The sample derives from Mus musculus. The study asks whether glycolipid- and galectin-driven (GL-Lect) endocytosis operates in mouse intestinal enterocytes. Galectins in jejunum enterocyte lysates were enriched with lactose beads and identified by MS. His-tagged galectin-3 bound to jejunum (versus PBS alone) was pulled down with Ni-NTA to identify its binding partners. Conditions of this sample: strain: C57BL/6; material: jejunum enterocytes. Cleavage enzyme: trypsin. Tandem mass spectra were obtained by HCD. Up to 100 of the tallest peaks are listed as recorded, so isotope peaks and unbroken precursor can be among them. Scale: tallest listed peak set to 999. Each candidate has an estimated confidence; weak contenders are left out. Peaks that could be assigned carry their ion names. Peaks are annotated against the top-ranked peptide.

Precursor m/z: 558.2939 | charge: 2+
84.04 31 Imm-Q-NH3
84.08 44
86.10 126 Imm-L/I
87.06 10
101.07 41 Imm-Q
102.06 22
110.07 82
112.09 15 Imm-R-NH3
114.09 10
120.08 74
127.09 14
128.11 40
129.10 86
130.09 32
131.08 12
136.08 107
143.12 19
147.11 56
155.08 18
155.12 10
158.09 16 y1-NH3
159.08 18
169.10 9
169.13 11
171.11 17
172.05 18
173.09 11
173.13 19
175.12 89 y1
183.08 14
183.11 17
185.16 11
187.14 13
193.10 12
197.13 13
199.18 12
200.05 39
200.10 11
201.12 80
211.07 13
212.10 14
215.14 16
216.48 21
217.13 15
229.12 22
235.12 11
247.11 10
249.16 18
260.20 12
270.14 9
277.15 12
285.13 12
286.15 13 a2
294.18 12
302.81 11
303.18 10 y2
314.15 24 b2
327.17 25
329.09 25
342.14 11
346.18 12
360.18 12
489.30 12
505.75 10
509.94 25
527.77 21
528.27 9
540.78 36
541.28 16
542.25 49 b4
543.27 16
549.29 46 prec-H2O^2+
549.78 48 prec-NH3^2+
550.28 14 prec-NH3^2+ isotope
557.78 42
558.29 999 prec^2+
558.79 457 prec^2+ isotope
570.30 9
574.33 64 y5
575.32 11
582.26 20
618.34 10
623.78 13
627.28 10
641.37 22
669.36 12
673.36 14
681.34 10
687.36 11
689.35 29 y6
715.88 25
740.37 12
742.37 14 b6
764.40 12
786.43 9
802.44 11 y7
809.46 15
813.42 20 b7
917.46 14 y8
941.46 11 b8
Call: [+42.0106]-RDIDSLAQR [0.75]
Observed mass: 1114.573 Da